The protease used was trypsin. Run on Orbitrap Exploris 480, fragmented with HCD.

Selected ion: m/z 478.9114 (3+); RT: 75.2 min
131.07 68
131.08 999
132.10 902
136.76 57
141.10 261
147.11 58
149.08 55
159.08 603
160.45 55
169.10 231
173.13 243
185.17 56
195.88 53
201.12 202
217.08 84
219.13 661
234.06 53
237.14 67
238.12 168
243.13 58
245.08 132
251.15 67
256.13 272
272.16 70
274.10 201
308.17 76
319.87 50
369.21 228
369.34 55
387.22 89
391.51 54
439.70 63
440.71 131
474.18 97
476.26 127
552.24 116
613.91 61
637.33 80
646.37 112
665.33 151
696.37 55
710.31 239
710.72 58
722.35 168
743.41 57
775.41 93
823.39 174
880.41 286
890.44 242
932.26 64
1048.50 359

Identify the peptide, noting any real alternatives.
SADEAVHIGPAPASL
Conf.: very strong
Close rivals: nothing close

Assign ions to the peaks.
a2 131.08
y1 132.10
internal PA-CO 141.10
b2 159.08
internal PA 169.10
y2-H2O 201.12
internal DE-CO 217.08
y2 219.13
internal VH 237.14
internal PAS-H2O 238.12
internal DE 245.08
internal HI 251.15
internal PAS 256.13
y3-H2O 272.16
b3 274.10
internal AVH 308.17
y4-H2O 369.21
y4 387.22
b9 2+ 440.71
b5 474.18
b7 710.31
b8 823.39
b9 880.41
b11 1048.50

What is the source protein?
Methylcrotonoyl-CoA carboxylase subunit alpha, mitochondrial (AXG93_3437s1140, A0A176W0T2), residues 119 to 133.

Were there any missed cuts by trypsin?
No missed cleavages.